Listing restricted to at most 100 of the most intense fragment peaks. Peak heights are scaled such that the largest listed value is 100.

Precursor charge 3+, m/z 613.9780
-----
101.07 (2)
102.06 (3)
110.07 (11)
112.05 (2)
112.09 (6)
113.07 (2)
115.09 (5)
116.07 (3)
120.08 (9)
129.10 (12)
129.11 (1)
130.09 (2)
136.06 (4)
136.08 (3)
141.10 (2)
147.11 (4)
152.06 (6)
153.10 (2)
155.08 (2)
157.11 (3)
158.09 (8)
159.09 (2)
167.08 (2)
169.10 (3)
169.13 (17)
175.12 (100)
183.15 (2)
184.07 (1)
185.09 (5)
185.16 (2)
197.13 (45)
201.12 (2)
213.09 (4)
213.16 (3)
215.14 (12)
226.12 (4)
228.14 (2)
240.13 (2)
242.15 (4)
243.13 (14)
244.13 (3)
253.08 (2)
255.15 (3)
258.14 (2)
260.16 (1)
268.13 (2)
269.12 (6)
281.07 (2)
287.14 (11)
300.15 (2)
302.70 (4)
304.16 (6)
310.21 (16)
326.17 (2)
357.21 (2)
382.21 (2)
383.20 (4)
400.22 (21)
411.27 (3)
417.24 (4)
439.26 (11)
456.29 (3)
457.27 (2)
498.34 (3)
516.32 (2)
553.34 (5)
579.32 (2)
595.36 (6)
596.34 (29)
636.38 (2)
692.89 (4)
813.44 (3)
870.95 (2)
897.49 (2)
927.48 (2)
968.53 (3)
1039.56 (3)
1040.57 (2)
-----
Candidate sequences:
  IEGVDDTAAANFYLGKR: high
PTMs: none | Formula: C81H126N22O27 | Matched intensity: 34% | Backbone bonds with an ion: 7 of 16 | Protein's organism: Neurospora crassa | Neutral mass: 1838.912 Da
Fragment matches:
102.06	E immonium
112.09	R-NH3 immonium
120.08	F immonium
129.11	R immonium
136.08	Y immonium
157.11	y1-H2O
158.09	y1-NH3
175.12	y1
215.14	a2
243.13	b2
300.15	b3
636.38	y5
897.49	y7
968.53	y8
1039.56	y9

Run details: The sample was obtained from Neurospora crassa. Sample conditions: strain: FGSC 2489; genotype: wild type; medium: Vogel's salts, pre-grown on 2% sucrose; treatment: D-xylose; dose: 2 mM; time: 2 minute; extract: IMAC phosphopeptide enrichment. The proteins had been digested by trypsin. Analysis was carried out on Q Exactive.